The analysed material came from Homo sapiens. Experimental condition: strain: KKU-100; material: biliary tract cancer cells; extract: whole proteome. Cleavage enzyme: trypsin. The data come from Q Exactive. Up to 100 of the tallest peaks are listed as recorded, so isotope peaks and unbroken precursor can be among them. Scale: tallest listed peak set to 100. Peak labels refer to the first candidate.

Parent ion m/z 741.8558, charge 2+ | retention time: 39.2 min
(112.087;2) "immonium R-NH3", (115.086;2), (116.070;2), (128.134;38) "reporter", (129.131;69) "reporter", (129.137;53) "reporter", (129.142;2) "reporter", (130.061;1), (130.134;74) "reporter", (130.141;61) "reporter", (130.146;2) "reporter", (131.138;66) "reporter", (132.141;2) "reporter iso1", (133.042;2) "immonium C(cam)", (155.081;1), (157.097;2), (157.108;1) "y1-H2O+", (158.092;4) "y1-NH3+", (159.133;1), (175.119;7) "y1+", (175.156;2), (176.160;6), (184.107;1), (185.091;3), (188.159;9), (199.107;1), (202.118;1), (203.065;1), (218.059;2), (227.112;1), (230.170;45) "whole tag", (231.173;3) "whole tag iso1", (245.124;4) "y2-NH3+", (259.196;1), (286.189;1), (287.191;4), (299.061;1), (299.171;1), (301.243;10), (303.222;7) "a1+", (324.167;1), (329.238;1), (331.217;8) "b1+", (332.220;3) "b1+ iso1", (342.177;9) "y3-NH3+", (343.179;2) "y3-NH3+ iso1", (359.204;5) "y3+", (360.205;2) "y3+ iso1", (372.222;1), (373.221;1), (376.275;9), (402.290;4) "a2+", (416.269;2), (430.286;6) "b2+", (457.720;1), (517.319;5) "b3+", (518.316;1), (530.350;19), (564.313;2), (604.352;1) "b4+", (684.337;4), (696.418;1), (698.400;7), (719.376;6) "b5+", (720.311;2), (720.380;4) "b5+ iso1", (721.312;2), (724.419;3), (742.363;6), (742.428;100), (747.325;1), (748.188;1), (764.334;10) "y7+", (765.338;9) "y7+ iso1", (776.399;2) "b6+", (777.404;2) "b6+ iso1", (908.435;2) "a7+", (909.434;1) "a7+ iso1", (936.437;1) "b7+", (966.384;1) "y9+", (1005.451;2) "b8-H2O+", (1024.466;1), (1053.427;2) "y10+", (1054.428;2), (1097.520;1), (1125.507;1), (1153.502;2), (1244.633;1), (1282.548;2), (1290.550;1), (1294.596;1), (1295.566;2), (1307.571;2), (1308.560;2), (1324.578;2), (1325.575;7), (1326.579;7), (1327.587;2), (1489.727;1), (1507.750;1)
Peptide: [+229.1629]-TVSSDGC[+57.0215]STPSR, probability 0.99
Modifications: a TMT 6/10/11-plex tag on the N-terminus and carbamidomethylation on C7; Elemental formula: C55[13C]4H100N17[15N]O24S; Precursor mass error: -0.9 ppm; Matched intensity: 67%; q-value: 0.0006; From protein: TP53-binding protein 1 (TP53BP1, Q12888); Residues whose order the peaks leave open: S8-T9, P10-S11